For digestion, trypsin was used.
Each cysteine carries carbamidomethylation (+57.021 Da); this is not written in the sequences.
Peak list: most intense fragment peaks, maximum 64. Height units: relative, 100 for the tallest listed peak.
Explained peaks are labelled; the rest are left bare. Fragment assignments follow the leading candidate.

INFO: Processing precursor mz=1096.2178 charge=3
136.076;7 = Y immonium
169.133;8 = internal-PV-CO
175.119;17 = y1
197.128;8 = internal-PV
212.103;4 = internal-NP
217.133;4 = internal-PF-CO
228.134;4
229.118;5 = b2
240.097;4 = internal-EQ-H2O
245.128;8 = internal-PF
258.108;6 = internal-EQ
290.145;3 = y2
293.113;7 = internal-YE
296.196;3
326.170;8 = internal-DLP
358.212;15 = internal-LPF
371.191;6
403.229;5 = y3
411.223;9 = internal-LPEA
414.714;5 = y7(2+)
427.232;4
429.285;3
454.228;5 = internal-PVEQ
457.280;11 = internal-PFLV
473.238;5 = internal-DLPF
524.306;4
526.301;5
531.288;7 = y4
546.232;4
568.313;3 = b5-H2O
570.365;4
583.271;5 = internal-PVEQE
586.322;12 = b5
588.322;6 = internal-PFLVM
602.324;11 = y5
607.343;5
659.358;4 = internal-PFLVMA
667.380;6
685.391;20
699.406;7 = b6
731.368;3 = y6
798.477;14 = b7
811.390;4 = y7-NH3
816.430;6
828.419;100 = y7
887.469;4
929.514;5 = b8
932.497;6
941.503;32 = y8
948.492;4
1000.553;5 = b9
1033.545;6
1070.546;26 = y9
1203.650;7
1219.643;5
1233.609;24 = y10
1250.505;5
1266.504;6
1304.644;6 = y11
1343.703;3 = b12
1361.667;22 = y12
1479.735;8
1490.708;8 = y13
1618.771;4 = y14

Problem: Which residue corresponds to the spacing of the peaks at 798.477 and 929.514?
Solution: With a residue mass of 131.040, methionine (M) matches the gap of 131.037.

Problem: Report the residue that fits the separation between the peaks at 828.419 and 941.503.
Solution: Observed 113.084, residue mass 113.084, matched to leucine or isoleucine (L/I).

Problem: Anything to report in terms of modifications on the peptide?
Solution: No reportable modification.

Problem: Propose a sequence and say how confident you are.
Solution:
* IDLPFLVMATQNPVEQEGAYELPEAQLDR, 0.99

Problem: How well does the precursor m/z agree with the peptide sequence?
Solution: Expected m/z 1096.2149; deviation +2.7 ppm.